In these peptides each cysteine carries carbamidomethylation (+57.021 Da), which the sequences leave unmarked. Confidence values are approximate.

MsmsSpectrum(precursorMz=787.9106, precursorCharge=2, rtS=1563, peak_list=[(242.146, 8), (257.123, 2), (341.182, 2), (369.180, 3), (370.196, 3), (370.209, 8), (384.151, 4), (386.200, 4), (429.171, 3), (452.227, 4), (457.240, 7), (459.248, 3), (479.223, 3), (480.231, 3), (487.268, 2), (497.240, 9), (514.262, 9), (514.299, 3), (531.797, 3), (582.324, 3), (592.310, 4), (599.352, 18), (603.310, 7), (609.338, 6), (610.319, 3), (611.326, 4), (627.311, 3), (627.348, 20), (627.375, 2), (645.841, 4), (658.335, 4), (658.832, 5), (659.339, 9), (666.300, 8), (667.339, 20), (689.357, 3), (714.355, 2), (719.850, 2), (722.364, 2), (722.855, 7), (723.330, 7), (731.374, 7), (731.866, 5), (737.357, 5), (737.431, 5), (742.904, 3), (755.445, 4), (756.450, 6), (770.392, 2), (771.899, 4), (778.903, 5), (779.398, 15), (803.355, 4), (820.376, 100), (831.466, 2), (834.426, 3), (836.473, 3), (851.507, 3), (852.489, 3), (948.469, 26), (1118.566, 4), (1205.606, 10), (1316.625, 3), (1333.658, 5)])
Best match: LQQSGIKPGPFCSR (prob. 99%)
Calculated mass: 1573.8035 Da | Error: +2.0 ppm | Residues whose order the peaks leave open: P10-R14
Marked peaks:
y5 666.300
y6 723.330
y7 820.376
y8 948.469
y10 1118.566
y11 1205.606
y11^2 603.310
y12 1333.658
y12^2 667.339
y13^2 731.374
b2 242.146
b3 370.209
b4 457.240
b5 514.262
b6 627.348
b7 755.445
b8 852.489
y7-NH3 803.355
y12-NH3 1316.625
y12-H2O^2 658.335
y12-NH3^2 658.832
y13-H2O^2 722.364
y13-NH3^2 722.855
b5-NH3 497.240
b6-H2O 609.338
b6-NH3 610.319
b7-H2O 737.431
a6 599.352
precursor-H2O^2 778.903
precursor-NH3^2 779.398
int. QQ 257.123
int. QSGI 386.200

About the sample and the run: Sample source (organism): Adineta vaga. Recorded for this sample: material: whole animal soluble protein extract. Protein digestion was performed with trypsin. Note that the instrument was timsTOF Pro.